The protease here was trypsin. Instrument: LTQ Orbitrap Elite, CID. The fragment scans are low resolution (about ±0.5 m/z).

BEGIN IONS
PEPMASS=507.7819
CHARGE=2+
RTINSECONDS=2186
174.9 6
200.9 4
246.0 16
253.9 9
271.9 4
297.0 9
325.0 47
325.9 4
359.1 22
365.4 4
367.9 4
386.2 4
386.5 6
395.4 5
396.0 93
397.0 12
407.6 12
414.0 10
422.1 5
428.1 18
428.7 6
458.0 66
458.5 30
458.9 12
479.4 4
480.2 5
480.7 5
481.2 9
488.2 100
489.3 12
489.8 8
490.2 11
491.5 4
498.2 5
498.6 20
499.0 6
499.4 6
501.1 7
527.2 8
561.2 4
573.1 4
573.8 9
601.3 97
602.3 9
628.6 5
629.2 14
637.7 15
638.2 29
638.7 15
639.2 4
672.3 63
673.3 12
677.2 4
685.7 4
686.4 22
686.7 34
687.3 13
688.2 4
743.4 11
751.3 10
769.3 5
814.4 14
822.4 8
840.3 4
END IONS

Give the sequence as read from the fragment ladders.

Neutral precursor mass: 1013.549 Da, from m/z 507.7819 at charge 2+.

The y series is read from the C-terminus and starts from water plus a proton (19.018):
y1 174.9: +155.9 = R
y2 246.0: +71.1 = A
y3 359.1: +113.1 = L/I
y4 488.2: +129.1 = E
y5 601.3: +113.1 = L/I
y6 672.3: +71.0 = A
y7 743.4: +71.1 = A
y8 814.4: +71.0 = A
Spacing between the final y ion and MH+: 200.2 = a gap (could be A + E, or L/I + S, or T + V, in either order)

Starting from a proton (1.007), the b series reads from the N-terminus:
b2 200.9: +199.9 = a gap (could be A + E, or L/I + S, or T + V, in either order)
b3 271.9: +71.0 = A
b5 414.0: +142.1 = a gap consistent with A + A
b6 527.2: +113.2 = L/I
b8 769.3: +242.1 = a gap (could be E + L/I, or K/Q + N, in either order)
b9 840.3: +71.0 = A
Gap from the last b ion to MH+ - H2O: 156.2 = R

The steps fix <199.9>AAALELAR, where a mass stands for residues that they leave open. I and L are not distinguished.

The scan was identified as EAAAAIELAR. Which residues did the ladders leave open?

Gap 199.9 -> EA (200.080)
Its calculated mass is 1013.551 Da, and the precursor gives 1013.549.

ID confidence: 99%
Ion assignments:
174.9 → y1
200.9 → b2
246.0 → y2
271.9 → b3
325.0 → b4-H2O
359.1 → y3
386.2 → a5
396.0 → b5-H2O
397.0 → b5-H2O+i
407.6 → y8^2
414.0 → b5
488.2 → y4
489.3 → y4+i
498.6 → prec-H2O^2
527.2 → b6
601.3 → y5
602.3 → y5+i
638.2 → b7-H2O
672.3 → y6
673.3 → y6+i
743.4 → y7
751.3 → b8-H2O
769.3 → b8
814.4 → y8
822.4 → b9-H2O
840.3 → b9